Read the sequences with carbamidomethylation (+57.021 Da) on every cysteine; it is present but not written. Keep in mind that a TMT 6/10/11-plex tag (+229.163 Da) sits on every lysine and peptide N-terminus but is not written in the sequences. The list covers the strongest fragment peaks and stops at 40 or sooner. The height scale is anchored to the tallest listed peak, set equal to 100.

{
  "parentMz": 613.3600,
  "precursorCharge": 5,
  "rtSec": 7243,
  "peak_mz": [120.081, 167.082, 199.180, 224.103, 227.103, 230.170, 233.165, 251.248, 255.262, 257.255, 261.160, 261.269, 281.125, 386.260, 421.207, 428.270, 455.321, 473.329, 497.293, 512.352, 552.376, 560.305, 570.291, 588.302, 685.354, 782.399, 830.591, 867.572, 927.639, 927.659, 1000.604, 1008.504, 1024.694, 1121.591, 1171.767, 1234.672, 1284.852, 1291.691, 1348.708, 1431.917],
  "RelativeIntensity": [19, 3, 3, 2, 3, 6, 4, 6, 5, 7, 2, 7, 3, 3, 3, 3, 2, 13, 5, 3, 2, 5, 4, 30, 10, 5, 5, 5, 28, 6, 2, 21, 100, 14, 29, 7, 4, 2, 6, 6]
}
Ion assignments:
120.081,immonium F
227.103,internal PE
230.170,intact tag
233.165,internal FI-28
261.160,internal FI
421.207,internal PPPE
428.270,b2
455.321,y2-18
473.329,y2
560.305,a3
570.291,b3-18
588.302,b3
685.354,b4
782.399,b5
830.591,y3
927.639,y4
1008.504,b7
1024.694,y5
1121.591,b8
1171.767,y6
1234.672,b9
1284.852,y7
1291.691,b10
1348.708,b11
1431.917,y8
What it could be: {"PTCPPPELLGGPSVFIFPPKPK": "confident, 99%"}
Modified residues: only the fixed ones; Elemental formula: C138[13C]12H235N28[15N]3O34S; Explained intensity: 84%; Residues whose order the peaks leave open: P1-T2, P6-E7, P12-V14, P21-K22

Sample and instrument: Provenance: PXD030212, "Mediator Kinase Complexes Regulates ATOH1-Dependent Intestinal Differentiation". Taxon: Mus musculus. Digestion enzyme: trypsin. Spectra from Orbitrap Exploris 480.